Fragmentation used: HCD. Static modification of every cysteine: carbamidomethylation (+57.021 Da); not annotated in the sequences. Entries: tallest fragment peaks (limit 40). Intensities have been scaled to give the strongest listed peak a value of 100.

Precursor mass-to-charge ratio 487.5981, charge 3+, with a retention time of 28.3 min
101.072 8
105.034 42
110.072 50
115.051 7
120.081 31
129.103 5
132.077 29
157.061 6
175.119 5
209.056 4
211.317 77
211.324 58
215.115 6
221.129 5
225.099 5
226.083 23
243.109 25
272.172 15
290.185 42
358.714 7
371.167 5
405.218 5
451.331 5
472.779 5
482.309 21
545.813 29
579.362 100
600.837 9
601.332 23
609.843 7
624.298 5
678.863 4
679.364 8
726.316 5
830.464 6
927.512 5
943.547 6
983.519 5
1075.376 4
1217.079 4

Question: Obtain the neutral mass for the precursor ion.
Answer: 1459.772 Da, calculated as (m/z − 1.00728) × 3.

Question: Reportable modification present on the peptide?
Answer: No reportable modification.

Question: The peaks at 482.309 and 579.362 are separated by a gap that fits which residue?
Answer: A gap of 97.053 fits proline (P), residue mass 97.053.

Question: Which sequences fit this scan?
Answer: NQQFLNHPPIPR
Est. probability: 99%

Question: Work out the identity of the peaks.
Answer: 101.072 is immonium Q; 110.072 is immonium H; 120.081 is immonium F; 175.119 is y1; 215.115 is a2; 225.099 is b2-H2O; 226.083 is b2-NH3; 243.109 is b2; 272.172 is y2; 290.185 is y5^2; 358.714 is y6^2; 371.167 is b3; 482.309 is y4; 545.813 is y9^2; 579.362 is y5; 601.332 is y10-NH3^2; 609.843 is y10^2; 830.464 is y7; 943.547 is y8

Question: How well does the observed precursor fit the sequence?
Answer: +2.8 ppm, based on a calculated m/z of 487.5968.

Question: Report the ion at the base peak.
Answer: That's y5 at m/z 579.362, in other words the last 5 residues (PPIPR), charge 1+.